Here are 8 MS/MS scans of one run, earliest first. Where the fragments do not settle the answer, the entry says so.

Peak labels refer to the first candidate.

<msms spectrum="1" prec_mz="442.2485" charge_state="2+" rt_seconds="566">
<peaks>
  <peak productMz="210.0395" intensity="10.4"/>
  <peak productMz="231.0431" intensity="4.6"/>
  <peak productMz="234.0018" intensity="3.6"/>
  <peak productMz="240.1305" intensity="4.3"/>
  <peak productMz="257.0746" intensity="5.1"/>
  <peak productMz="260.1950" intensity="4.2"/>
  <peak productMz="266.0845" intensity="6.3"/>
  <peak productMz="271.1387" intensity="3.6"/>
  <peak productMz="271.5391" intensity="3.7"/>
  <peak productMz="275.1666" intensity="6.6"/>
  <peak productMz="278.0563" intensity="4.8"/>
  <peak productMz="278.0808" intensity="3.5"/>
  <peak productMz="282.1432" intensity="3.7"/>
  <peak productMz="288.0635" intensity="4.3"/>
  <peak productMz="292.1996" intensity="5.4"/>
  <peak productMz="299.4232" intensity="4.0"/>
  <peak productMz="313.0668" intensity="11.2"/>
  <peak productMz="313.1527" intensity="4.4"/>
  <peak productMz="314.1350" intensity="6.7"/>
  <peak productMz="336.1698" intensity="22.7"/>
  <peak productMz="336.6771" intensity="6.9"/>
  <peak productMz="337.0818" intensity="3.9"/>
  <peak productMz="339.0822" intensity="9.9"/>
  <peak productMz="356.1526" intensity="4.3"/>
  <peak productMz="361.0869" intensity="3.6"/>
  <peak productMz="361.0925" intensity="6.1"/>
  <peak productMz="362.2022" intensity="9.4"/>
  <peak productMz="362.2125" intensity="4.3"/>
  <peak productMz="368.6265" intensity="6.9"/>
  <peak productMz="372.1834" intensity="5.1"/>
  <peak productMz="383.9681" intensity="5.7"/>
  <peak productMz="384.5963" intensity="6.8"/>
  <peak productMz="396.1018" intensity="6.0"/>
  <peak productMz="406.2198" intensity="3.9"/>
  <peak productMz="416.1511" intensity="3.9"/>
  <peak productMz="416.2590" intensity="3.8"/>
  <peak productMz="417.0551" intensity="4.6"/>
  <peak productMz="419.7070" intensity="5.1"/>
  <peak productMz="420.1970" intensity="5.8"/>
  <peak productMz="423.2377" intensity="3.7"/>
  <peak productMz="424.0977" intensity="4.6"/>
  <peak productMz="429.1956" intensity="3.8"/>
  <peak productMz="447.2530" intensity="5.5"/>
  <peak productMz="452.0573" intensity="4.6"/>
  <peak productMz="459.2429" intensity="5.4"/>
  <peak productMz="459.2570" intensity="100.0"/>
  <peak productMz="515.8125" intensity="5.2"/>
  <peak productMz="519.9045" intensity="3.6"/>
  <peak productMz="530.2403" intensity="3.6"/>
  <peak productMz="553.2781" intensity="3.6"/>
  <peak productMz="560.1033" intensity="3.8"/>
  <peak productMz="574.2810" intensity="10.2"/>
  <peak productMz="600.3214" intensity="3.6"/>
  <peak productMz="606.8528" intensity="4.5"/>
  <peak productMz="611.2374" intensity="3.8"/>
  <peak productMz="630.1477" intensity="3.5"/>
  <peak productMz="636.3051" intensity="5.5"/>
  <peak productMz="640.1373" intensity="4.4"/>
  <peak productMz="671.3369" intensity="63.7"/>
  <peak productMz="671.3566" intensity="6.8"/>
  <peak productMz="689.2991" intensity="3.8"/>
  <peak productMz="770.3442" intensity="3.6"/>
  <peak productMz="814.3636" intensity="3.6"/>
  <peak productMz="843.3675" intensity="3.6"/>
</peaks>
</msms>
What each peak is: y2 (275.1666) | b3-H2O (292.1996) | y6 2+ (336.1698) | y3 (362.2022) | y4 (459.2570) | y5 (574.2810) | y6 (671.3369)
Best match: LVPDPSQK
Est. probability: 0.95
Lower-ranked matches: none
Backbone bonds with an ion: 5 of 7
Taxon: Mus musculus

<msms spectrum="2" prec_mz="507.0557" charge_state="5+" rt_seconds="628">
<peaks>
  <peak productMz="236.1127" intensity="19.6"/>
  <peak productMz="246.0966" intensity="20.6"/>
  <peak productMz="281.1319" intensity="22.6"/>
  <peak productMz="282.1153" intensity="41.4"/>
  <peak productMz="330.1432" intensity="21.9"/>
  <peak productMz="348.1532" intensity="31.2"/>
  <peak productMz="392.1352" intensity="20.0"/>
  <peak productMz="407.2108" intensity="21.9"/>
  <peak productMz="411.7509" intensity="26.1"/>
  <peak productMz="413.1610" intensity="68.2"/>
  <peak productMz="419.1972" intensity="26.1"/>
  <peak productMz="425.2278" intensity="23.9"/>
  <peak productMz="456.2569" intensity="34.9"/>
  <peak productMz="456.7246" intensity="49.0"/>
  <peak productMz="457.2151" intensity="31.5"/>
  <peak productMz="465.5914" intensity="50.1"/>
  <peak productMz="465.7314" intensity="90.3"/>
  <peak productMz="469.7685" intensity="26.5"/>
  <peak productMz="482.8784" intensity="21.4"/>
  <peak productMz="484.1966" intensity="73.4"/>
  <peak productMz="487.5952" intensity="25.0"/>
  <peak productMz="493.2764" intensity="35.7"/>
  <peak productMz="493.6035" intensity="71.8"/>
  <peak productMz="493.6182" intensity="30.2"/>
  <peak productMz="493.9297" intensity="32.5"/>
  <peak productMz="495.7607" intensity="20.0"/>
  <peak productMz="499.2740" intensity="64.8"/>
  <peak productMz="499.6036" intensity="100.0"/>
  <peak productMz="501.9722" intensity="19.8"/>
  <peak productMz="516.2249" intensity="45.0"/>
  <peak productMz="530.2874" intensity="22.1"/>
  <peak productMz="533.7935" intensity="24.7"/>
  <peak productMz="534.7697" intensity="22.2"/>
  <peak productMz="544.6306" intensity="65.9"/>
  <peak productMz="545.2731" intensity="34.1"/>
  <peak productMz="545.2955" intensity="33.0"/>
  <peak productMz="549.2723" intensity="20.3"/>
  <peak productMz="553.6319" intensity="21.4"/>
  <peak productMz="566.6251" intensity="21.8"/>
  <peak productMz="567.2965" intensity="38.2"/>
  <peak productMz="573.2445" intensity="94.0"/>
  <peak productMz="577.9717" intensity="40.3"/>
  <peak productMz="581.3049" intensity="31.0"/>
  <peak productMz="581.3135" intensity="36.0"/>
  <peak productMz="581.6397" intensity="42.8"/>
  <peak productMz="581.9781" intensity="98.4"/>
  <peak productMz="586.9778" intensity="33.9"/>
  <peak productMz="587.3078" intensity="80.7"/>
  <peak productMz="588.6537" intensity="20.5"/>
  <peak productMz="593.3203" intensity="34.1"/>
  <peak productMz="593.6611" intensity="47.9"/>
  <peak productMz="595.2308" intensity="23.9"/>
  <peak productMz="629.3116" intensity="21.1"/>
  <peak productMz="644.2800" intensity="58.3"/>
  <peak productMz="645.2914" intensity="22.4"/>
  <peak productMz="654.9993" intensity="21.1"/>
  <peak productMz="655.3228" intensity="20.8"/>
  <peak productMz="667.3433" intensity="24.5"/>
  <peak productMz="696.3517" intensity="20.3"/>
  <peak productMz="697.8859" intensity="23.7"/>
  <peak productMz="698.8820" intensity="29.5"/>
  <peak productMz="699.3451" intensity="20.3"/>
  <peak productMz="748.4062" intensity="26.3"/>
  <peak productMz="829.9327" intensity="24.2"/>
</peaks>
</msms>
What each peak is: -
Best match: unassigned

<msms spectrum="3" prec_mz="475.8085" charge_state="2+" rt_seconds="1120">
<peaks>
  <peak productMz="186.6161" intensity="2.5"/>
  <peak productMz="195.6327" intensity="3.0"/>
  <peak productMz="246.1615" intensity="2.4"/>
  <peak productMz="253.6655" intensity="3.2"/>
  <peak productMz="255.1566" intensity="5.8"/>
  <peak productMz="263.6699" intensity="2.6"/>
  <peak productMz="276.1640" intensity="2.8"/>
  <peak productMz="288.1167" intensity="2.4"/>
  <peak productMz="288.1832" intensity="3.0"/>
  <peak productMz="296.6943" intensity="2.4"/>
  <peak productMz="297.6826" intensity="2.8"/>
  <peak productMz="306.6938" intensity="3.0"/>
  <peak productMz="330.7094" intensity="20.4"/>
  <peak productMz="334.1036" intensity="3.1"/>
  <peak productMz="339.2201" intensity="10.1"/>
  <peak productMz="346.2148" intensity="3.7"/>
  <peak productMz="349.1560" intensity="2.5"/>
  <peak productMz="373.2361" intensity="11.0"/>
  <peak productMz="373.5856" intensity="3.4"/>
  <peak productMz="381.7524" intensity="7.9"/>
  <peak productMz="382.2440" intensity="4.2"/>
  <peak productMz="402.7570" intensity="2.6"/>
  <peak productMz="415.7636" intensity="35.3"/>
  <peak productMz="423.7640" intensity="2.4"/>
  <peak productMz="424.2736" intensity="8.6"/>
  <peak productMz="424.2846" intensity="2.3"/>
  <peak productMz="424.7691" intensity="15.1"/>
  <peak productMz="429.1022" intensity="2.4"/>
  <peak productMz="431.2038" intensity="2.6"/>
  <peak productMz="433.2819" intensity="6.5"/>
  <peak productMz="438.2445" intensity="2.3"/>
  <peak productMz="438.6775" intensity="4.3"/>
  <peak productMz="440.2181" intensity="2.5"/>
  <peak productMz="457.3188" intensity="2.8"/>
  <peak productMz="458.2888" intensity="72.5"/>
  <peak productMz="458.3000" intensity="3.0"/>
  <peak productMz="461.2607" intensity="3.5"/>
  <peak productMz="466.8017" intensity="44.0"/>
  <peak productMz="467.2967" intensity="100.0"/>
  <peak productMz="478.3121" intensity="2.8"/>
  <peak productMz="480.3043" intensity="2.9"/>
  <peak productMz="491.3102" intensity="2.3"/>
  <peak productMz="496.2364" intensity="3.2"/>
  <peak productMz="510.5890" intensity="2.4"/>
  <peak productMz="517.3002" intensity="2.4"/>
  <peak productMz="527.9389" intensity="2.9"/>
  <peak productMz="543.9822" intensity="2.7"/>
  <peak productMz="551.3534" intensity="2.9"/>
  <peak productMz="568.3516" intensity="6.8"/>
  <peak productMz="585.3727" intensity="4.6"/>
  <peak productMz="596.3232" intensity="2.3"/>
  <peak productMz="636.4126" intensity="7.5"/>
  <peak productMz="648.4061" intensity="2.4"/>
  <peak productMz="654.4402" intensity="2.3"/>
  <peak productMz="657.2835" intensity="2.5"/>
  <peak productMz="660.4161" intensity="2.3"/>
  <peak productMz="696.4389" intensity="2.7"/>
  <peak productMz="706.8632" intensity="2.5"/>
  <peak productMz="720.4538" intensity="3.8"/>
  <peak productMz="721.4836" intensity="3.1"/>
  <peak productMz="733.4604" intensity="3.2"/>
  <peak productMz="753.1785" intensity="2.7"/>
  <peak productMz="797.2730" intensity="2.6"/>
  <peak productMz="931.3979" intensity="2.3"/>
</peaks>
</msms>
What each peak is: -
Best match: unidentified

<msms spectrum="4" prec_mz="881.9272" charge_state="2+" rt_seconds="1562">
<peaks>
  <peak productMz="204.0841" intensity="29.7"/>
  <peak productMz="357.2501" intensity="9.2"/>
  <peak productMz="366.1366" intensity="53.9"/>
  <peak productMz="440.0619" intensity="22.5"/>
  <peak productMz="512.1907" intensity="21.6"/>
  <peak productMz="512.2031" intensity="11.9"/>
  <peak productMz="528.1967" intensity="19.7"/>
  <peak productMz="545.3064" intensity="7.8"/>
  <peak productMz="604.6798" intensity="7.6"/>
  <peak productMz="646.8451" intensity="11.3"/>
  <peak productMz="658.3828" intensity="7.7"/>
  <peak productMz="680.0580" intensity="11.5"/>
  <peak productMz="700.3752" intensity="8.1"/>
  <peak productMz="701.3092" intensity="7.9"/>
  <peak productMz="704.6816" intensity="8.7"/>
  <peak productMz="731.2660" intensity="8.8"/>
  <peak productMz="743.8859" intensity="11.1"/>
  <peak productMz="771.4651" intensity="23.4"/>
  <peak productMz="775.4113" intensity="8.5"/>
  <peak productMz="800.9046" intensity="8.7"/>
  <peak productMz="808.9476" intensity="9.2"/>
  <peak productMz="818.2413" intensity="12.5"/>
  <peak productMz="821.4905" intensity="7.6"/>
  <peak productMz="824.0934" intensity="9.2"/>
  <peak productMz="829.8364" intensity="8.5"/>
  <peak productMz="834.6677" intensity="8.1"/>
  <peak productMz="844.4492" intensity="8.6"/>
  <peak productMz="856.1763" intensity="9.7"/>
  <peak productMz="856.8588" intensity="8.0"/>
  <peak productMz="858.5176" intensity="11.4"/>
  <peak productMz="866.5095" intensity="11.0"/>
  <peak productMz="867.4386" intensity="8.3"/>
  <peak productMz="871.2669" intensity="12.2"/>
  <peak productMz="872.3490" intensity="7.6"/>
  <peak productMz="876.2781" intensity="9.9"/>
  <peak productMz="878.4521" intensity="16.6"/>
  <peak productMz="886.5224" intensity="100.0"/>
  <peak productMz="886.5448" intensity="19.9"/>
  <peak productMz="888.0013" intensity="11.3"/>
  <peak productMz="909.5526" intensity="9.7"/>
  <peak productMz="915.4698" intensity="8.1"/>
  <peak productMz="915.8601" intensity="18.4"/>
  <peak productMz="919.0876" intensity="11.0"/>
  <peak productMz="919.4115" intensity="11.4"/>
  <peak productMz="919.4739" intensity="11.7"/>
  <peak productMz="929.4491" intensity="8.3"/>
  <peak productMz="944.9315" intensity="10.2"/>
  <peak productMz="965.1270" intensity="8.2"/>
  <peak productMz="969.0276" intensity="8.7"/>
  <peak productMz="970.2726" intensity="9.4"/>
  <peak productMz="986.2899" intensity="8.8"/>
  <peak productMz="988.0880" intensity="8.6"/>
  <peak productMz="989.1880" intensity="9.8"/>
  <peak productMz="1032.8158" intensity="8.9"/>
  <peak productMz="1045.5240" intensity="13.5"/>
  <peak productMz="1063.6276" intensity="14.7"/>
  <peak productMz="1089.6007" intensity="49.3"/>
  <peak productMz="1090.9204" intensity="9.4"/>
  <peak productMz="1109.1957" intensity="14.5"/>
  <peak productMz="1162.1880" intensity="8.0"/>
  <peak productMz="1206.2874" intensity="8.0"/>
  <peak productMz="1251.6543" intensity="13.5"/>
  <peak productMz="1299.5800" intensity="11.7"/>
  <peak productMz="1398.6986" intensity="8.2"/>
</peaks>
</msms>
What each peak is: -
Best match: no confident match

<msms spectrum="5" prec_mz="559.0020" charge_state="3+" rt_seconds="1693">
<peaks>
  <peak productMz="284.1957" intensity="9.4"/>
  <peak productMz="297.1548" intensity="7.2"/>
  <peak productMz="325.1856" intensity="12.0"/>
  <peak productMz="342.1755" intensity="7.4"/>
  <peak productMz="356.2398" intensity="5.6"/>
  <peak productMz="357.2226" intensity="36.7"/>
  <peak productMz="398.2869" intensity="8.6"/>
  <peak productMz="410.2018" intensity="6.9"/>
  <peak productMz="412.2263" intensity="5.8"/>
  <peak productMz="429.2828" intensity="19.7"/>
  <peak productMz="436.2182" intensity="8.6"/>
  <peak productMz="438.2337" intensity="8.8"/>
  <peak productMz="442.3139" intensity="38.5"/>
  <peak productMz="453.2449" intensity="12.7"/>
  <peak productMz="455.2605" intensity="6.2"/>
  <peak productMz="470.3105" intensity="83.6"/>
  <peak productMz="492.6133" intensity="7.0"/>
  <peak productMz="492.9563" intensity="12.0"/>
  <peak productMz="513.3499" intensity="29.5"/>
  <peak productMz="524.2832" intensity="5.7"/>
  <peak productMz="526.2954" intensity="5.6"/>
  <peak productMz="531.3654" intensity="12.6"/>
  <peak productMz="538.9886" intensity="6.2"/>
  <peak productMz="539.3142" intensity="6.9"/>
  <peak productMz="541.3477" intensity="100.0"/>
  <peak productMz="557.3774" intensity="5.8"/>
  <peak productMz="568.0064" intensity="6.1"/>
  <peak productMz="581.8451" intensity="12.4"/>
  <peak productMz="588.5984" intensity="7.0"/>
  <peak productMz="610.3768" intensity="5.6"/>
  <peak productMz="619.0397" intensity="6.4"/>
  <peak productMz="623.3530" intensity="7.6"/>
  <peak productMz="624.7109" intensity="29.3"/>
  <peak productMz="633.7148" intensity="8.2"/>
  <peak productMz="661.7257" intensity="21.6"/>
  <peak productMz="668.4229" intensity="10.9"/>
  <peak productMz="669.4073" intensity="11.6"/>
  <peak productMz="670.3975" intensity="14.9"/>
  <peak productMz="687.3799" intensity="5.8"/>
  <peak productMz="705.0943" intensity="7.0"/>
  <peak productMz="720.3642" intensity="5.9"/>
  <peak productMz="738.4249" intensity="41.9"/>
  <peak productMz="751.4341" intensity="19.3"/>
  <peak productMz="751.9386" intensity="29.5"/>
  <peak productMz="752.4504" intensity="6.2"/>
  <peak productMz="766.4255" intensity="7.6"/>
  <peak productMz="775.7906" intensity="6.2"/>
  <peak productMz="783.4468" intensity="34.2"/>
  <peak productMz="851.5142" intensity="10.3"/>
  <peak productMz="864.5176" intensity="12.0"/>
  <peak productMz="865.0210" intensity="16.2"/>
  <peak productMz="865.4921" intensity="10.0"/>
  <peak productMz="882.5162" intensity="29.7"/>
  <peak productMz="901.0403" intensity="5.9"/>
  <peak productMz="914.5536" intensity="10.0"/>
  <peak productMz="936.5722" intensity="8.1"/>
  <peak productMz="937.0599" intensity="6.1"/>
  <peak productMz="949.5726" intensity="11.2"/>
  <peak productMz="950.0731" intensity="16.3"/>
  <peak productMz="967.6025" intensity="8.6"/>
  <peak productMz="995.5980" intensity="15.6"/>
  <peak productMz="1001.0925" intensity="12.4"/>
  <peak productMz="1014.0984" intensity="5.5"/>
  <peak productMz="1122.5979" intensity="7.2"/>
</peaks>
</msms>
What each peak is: -
Best match: no confident match

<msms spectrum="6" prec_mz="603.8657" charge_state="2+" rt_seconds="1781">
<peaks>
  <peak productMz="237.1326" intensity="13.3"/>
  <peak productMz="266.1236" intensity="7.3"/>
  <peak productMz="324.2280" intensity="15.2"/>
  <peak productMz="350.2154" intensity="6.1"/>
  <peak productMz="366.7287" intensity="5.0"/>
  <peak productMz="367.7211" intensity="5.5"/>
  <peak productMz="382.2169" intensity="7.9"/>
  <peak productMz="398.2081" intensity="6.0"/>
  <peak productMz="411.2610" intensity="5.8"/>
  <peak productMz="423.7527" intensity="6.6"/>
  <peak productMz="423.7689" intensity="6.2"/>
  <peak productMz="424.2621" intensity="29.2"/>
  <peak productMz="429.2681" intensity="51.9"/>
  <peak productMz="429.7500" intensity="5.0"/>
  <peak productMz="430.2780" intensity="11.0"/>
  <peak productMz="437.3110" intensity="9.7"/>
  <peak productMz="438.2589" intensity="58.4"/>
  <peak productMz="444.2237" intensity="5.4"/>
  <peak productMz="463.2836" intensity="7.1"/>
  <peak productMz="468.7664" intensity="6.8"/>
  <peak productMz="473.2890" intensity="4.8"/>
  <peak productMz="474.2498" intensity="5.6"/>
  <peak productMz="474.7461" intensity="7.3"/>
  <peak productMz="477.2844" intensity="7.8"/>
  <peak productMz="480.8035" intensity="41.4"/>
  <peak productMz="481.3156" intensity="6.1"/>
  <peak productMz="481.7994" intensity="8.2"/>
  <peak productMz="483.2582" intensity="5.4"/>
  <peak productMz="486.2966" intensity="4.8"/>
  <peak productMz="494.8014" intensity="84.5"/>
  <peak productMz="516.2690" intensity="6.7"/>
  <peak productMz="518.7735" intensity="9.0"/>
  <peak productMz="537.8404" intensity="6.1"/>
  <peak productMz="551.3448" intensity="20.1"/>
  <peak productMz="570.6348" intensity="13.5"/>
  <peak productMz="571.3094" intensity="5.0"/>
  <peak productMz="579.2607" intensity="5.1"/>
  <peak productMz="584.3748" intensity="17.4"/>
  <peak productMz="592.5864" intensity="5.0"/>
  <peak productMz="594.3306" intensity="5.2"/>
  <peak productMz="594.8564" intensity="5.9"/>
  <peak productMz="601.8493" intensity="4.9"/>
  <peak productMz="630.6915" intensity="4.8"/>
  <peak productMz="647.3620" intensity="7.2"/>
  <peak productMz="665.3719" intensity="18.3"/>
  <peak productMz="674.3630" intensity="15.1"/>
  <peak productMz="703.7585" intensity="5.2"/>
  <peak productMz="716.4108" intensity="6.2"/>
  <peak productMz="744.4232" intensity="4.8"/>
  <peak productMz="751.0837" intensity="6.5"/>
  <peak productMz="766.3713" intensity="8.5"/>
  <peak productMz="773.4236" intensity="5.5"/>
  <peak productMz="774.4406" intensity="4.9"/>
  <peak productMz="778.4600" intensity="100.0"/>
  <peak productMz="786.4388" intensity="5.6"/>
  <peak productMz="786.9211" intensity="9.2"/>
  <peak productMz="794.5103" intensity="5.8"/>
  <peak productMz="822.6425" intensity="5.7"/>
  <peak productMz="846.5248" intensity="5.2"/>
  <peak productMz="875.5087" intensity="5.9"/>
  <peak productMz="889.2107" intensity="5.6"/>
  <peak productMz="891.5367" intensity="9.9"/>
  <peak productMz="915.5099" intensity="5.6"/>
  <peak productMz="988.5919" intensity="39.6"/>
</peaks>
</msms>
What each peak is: b3 (266.1236) | internal IIP (324.2280) | y4-H2O (411.2610) | y4 (429.2681) | b9-NH3 2+ (429.7500) | internal IIPL (437.3110) | b9 2+ (438.2589) | b10-NH3 2+ (486.2966) | b10 2+ (494.8014) | b11 2+ (551.3448) | p-H2O 2+ (594.8564) | b7-H2O (647.3620) | b7 (665.3719) | b8 (778.4600) | b9 (875.5087) | b10 (988.5919)
Best match: GHAGKTIIPLIS
Est. probability: 0.95
Lower-ranked matches: none
Backbone bonds with an ion: 6 of 11
Taxon: Mus musculus

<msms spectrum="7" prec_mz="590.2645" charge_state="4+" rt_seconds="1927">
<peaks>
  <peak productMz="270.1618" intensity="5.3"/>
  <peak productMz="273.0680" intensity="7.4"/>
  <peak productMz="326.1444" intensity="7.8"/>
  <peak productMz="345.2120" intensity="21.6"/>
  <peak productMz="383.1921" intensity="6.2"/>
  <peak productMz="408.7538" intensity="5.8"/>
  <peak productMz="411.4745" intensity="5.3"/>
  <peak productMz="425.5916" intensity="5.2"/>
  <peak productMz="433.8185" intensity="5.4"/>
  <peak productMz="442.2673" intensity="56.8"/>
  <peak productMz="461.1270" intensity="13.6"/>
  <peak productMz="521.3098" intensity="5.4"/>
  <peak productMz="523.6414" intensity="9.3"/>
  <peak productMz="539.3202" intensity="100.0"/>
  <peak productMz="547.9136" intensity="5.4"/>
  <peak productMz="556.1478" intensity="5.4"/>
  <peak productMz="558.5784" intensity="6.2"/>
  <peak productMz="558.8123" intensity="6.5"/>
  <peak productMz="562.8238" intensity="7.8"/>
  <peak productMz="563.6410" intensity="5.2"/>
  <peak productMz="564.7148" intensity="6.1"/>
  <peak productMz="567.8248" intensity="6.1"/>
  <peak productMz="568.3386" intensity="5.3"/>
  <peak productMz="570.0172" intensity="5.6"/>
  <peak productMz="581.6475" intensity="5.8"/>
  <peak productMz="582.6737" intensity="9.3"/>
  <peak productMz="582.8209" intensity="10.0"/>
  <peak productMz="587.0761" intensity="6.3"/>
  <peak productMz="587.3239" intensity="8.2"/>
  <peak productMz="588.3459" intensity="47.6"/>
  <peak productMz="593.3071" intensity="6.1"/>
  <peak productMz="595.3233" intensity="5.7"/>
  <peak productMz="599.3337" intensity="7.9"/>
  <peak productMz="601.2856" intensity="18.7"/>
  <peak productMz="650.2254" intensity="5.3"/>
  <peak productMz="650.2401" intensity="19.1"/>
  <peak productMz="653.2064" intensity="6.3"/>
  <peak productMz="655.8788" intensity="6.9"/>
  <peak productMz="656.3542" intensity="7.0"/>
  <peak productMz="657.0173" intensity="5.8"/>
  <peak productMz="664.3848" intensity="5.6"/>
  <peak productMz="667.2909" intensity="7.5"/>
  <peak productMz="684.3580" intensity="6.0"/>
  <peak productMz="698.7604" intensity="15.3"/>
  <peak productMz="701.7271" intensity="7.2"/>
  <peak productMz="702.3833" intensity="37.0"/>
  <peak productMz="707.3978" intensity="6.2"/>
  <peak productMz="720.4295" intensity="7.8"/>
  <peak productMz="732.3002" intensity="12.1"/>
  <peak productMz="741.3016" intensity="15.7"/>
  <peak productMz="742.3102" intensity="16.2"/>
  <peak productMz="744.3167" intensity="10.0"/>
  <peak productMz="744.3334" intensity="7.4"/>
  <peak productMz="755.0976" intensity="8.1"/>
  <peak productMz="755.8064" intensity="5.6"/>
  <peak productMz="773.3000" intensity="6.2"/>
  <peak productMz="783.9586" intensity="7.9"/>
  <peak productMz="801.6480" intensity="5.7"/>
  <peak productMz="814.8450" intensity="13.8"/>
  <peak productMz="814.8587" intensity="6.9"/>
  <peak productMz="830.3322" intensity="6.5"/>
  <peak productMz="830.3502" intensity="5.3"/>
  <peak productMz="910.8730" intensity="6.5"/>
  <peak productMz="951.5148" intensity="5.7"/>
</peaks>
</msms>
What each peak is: -
Best match: unknown

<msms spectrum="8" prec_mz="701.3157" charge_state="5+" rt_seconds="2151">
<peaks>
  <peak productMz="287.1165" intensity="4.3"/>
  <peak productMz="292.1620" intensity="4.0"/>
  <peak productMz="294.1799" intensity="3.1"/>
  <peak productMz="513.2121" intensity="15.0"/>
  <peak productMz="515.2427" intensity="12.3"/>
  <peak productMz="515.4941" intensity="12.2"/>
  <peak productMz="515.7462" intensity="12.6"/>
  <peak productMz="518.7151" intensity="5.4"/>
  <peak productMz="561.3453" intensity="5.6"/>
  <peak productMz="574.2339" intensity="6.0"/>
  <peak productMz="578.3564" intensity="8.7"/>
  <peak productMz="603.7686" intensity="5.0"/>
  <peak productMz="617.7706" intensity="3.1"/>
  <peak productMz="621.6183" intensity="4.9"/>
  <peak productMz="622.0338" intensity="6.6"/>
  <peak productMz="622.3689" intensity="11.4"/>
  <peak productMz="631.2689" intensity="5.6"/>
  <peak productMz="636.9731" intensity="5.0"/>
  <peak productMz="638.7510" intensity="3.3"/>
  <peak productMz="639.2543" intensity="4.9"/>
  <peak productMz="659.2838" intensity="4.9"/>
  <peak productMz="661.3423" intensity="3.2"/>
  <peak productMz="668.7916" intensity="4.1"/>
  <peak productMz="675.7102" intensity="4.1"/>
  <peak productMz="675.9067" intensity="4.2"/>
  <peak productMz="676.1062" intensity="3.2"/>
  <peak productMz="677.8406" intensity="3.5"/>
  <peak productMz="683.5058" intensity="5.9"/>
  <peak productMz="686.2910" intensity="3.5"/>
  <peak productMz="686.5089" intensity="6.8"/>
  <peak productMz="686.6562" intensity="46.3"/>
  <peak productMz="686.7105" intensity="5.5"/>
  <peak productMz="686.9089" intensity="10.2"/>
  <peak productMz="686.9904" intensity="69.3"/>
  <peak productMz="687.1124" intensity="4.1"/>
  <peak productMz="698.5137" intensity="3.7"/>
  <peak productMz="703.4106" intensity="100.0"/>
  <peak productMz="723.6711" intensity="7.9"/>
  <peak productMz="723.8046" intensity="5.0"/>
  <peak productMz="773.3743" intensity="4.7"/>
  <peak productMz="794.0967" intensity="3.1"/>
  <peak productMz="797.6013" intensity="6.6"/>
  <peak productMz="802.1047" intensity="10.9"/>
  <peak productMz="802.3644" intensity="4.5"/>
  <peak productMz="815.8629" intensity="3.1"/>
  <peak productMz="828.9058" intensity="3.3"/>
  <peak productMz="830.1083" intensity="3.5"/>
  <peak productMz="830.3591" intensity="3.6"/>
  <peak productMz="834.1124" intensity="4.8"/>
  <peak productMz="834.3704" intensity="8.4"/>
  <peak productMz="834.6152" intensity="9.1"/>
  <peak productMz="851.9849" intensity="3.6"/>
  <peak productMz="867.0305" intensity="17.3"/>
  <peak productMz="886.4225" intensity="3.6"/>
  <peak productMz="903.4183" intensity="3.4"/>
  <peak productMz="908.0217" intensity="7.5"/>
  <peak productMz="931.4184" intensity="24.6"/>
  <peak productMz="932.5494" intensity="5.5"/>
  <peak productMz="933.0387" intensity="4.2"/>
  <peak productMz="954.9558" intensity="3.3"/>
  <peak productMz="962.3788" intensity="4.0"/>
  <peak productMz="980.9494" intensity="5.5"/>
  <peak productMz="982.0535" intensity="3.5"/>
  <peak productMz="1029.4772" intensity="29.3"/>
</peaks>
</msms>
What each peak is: -
Best match: no reliable match

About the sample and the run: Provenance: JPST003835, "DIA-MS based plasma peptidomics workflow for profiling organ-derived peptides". Organism of origin: Mus musculus. Endogenous peptide extraction from mouse plasma (6 µL equivalent) and organs (400 µg equivalent); timsTOF HT LC-MS with DDA and DIA acquisition; some liver DDA runs compare precursor charge ranges 1-5 and 2-5. Sample conditions: material: kidney; extract: endogenous peptide extract. Undigested sample; no protease applied. The mass spectrometer was timsTOF HT.